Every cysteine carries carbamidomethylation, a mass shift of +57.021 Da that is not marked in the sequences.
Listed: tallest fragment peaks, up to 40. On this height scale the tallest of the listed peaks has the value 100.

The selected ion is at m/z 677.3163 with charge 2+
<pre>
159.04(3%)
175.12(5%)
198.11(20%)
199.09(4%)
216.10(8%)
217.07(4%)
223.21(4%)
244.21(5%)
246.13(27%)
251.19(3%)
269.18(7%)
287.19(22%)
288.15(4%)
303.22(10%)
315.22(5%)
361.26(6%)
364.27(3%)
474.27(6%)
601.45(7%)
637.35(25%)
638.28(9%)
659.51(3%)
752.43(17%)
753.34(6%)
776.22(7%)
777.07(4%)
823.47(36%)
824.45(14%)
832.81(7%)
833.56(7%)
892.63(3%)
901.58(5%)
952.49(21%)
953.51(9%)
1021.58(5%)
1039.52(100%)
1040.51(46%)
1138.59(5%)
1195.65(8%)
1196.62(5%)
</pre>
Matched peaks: 175.12: y1 | 246.13: y2 | 361.26: y3 | 474.27: y4 | 637.35: y5 | 752.43: y6 | 823.47: y7 | 952.49: y8 | 1039.52: y9 | 1138.59: y10 | 1195.65: y11 | 159.04: b2 | 216.10: b3 | 315.22: b4 | 1021.58: y9-H2O | 198.11: b3-H2O | 287.19: a4 | 638.28: y5 M+1 | 753.34: y6 M+1 | 824.45: y7 M+1 | 953.51: y8 M+1 | 1040.51: y9 M+1 | 1196.62: y11 M+1
First choice: ASGVSEADYLDAR
Posterior probability: 0.99
Molecular formula: C56H88N16O23 | Calculated monoisotopic mass: 1352.6208 Da | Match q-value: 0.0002 | Residues the ladder does not order: A1-S2

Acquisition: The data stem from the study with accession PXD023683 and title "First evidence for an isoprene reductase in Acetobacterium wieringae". Sample conditions: organism: enrichment culture (Acetobacterium wieringae and Comamonas sp.); material: cells; medium: H2/bicarbonate minimal medium; treatment: isoprene; time: 10 days. Digestion protease: trypsin. Fragment spectra were generated by HCD and measured on Orbitrap Fusion Lumos. Fragment tolerance: 0.5 m/z.